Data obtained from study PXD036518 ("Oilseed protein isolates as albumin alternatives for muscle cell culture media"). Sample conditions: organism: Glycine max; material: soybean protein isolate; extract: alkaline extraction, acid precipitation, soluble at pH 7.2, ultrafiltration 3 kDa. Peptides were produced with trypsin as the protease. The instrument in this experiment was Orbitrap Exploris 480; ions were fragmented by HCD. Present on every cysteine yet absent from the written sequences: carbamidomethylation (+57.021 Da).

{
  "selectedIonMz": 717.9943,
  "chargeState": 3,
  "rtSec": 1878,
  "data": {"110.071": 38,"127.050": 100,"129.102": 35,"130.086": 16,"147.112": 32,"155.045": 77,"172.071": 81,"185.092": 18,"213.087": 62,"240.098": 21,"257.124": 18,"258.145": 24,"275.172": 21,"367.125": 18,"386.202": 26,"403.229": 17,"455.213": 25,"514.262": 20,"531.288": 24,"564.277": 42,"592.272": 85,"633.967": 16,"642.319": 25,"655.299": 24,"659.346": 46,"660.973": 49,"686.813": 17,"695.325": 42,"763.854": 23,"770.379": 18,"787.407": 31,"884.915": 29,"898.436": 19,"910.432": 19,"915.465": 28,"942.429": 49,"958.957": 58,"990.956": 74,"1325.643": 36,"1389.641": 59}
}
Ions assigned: 110.071 = H immonium | 129.102 = y_1-H2O | 130.086 = y_1-NH3 | 147.112 = y_1 | 155.045 = b_2-NH3 | 172.071 = b_2 | 185.092 = internal PD-CO | 213.087 = internal PD | 257.124 = internal QQ | 258.145 = y_2-NH3 | 275.172 = y_2 | 367.125 = b_4-NH3 | 386.202 = y_3-NH3 | 403.229 = y_3 | 455.213 = internal PDIE | 514.262 = y_4-NH3 | 531.288 = y_4 | 592.272 = internal PDIEH | 642.319 = y_5-NH3 | 659.346 = y_5 | 660.973 = y_16+++ | 686.813 = y_11-NH3++ | 695.325 = y_11++ | 763.854 = y_12++ | 770.379 = y_6-NH3 | 787.407 = y_6 | 884.915 = y_14++ | 898.436 = y_7-NH3 | 910.432 = y_15-CH4SO++ | 915.465 = y_7 | 942.429 = y_15++ | 958.957 = y_16-CH4SO++ | 990.956 = y_16++ | 1325.643 = y_11-CH4SO | 1389.641 = y_11
Sequence: GNPDIEHPETM[+15.9949]QQQQQQK
P(correct): 95%
Modified residues: oxidation on M11
Molecular formula: C87H138N28O34S
Calculated mass: 2150.9651 Da
Matched intensity: 86%
Precursor neutral mass: 2150.961 Da
Peptide ends: one end was not made by the enzyme
Stretches of unproven order: G1-N2, I5-E6, P8-M11